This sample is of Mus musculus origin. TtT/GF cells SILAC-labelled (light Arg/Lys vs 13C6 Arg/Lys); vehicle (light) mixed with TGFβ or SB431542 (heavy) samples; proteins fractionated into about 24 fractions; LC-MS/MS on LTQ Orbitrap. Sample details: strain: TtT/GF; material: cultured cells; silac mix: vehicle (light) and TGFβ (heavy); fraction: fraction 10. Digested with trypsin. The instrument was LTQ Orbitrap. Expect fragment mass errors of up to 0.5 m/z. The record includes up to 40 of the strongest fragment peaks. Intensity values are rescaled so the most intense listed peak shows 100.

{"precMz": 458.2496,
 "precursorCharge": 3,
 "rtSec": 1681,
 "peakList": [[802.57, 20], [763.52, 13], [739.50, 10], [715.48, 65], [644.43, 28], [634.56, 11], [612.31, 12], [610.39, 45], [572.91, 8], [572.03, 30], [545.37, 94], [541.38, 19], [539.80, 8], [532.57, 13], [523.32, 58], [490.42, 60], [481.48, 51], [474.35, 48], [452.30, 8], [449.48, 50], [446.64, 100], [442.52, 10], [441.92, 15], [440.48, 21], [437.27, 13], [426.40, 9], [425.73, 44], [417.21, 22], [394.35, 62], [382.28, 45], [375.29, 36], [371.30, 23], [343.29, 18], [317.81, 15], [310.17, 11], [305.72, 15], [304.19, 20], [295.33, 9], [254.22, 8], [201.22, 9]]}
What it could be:
#1 FR(+6)PLNESEVNR(+6) - 99%
Formula: C46[13C]12H93N19O19
Mass error: -2.0 ppm
Organism: Mus musculus
Observed mass: 1371.727 Da
Order taken from the database: F1-R2, P3-N5, N10-R11
Matched peaks: 295.33 = y2; 305.72 = y5++; 310.17 = b2; 317.81 = b5++; 382.28 = b6++; 394.35 = y3; 425.73 = b7++; 452.30 = precursor-H2O+++; 481.48 = b8-H2O++; 490.42 = b8++; 523.32 = y4; 532.57 = y9++; 539.80 = b9++; 610.39 = y5; 634.56 = b5; 739.50 = y6; 763.52 = b6